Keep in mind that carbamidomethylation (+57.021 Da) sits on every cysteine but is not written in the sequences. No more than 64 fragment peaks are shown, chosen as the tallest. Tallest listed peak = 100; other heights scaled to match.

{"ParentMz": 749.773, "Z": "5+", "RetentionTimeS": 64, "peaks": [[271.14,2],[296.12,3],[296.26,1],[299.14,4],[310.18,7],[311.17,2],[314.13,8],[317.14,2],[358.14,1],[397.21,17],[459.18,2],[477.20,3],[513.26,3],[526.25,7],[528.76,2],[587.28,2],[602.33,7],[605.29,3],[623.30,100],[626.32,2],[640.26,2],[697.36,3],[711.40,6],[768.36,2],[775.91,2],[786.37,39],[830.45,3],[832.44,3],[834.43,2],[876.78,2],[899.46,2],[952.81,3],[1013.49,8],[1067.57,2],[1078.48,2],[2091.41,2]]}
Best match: SASALMVVCPLRPSELLPHNHYMQNLYPESYK
Confidence in the match: 0.90
PTMs: only the fixed ones; Formula: C167H258N44O48S3; Intensity explained: 78%; Bond coverage: 7 of 31; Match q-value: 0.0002; Species: Helicobacter pylori
What each peak is:
PSE-H2O internal 296.12
b4-H2O 299.14
y2 310.18
PSE internal 314.13
b4 317.14
y3 397.21
YPES internal 477.20
y4 526.25
y5-H2O 605.29
y5 623.30
y6-H2O 768.36
y6 786.37
y8 1013.49

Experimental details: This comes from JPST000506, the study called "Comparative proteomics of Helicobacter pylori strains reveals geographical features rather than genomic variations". Experimental condition: organism: Helicobacter pylori. The peptides result from digestion with trypsin.